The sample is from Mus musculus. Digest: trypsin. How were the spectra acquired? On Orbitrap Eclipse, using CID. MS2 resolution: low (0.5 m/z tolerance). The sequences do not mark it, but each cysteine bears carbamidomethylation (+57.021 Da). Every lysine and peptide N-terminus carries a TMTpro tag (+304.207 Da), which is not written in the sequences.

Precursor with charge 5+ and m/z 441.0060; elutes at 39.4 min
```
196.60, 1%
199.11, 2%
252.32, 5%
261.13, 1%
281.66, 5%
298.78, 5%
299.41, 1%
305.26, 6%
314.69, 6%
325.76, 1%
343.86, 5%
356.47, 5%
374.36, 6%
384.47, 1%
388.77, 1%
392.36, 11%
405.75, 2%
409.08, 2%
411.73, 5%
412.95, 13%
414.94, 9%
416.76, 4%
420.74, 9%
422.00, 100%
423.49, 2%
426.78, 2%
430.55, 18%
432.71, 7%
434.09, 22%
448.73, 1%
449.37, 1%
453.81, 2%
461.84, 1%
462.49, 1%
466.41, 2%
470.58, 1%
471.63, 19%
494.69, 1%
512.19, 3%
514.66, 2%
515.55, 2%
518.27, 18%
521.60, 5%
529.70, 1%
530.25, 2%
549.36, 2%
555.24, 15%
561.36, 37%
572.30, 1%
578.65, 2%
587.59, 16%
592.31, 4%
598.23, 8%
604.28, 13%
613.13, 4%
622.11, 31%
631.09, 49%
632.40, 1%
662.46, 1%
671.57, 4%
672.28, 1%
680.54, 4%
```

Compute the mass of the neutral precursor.
Evaluating 5 × (m/z − 1.00728) gives 2199.994 Da.

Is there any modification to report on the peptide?
No, nothing to report.

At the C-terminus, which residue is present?
R, arginine.

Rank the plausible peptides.
SEEAHAEDSVMDHHFR
Confidence in the match: 99%

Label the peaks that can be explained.
392.36 b1, 422.00 y6²⁺, 518.27 y13³⁺, 561.36 y14³⁺, 587.59 b8²⁺, 604.28 y15³⁺, 622.11 b9-H2O²⁺ or a3, 631.09 b9²⁺, 680.54 b10²⁺